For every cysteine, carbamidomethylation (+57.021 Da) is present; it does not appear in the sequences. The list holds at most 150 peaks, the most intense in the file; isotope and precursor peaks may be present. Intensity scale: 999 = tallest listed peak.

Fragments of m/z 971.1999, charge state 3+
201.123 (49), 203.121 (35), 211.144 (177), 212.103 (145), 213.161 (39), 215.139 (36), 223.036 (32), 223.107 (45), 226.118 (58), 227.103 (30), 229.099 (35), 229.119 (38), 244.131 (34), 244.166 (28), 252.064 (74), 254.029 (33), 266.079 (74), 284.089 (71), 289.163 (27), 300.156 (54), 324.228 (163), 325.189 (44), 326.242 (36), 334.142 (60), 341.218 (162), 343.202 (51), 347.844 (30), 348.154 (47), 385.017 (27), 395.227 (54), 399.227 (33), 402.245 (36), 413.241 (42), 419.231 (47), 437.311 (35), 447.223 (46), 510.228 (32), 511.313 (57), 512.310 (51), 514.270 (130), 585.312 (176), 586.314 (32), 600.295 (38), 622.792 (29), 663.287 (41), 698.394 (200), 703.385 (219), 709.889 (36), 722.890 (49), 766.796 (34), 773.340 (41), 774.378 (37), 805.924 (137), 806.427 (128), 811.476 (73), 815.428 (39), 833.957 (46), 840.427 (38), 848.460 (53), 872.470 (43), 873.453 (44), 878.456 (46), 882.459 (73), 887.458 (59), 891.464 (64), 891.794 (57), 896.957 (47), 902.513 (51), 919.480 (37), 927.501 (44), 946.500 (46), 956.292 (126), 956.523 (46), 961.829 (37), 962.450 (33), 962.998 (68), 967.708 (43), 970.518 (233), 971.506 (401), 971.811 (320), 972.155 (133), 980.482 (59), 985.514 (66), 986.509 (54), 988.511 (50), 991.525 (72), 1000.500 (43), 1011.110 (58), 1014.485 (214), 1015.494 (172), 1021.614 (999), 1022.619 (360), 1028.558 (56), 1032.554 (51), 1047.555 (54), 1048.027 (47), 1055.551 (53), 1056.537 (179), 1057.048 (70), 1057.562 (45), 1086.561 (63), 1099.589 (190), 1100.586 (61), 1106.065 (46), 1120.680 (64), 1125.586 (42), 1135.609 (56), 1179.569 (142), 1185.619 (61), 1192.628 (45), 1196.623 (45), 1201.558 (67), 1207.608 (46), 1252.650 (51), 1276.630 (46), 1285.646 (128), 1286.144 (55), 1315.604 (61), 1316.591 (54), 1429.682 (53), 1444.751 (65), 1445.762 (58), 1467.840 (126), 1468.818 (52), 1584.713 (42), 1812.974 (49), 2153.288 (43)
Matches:
#1 IPLLYQYHAPTFPSYVPLLLAGNPAR	very high, 99%
Calculated mass: 2910.5796 Da
Error: -0.6 ppm
Intensity explained: 36%
From protein: Glucuronosyltransferase (NEMVEDRAFT_v1g122091, A7SKW9)
Protein positions: 142-167
Organism: Nematostella vectensis
Measured neutral mass: 2910.578 Da
Order not fixed by the main ion series: I1-P2, Y5-H8, T11-F12, P13-Y15, P17-L18, G22-N23, P24-R26
Marked peaks: y3 343.202; y5 514.270; y6 585.312; y7 698.394; y8 811.476; y10 1021.614; y10++ 511.313; y11 1120.680; y14 1467.840; y17 1812.974; b2 211.144; b3 324.228; b4 437.311; b8 1028.558; b9 1099.589; b10 1196.623; b12 1444.751; b12++ 722.890; b14-H2O++ 805.924; b15-H2O++ 887.458; b17-H2O++ 985.514; int. PSY 348.154; int. PSYV 447.223; y6 13C 586.314; b14-H2O++ 13C 806.427; y10 13C 1022.619; b9 13C 1100.586; b12 13C 1445.762
Apparently also in the isolation window: EGIIVLDWPFDDGAAPPK/2 at m/z 970.50, with y2 244.166; b3 300.156; y3 341.218; b4 413.241; b5 512.310; y10 1014.485; b11 1285.646

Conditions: The material is from Nematostella vectensis. The digest was prepared with trypsin. Acquired on Q Exactive with HCD.